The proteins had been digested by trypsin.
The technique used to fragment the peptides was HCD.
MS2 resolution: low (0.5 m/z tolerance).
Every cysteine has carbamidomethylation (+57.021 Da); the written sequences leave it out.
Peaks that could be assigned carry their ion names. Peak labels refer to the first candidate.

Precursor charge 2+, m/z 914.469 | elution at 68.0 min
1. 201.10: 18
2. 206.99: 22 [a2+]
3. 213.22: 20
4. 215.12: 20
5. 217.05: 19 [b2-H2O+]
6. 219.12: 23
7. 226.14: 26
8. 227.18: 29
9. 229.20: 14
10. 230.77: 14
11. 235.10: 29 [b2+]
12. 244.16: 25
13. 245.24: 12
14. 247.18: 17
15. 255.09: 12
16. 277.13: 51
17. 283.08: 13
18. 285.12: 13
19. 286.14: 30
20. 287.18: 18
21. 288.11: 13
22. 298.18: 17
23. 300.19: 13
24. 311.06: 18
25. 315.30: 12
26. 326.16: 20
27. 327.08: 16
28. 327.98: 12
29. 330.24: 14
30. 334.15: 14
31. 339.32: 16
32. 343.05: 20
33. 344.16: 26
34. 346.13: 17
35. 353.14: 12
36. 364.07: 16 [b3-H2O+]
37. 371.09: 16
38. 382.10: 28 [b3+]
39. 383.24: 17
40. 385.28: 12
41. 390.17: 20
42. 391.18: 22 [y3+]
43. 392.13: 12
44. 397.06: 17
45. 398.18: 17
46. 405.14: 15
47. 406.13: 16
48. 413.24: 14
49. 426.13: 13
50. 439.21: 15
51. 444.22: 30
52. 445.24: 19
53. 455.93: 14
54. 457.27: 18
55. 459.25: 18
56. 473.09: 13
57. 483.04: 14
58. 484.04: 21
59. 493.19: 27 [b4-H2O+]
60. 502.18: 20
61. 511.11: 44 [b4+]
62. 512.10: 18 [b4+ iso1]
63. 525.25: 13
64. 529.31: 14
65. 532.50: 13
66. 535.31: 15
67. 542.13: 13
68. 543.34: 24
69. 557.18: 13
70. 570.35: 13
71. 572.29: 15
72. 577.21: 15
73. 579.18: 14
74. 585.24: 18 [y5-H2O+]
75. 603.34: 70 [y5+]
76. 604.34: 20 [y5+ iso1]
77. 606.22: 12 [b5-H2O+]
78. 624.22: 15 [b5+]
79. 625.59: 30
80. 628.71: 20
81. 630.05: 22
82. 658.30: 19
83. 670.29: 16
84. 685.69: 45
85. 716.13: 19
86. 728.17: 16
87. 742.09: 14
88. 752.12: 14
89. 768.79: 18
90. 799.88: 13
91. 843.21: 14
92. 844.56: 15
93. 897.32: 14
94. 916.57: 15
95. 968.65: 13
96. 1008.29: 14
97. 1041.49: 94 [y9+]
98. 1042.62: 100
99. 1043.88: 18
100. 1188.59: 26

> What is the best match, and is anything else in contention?
#1 SFFELYPDILPDMIK, secure

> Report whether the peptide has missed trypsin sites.
No missed cleavages.

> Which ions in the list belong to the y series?
y3, y5 and y9.

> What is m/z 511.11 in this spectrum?
Assignment for m/z 511.11: b4+, i.e. the first 4 residues (SFFE), charge 1+.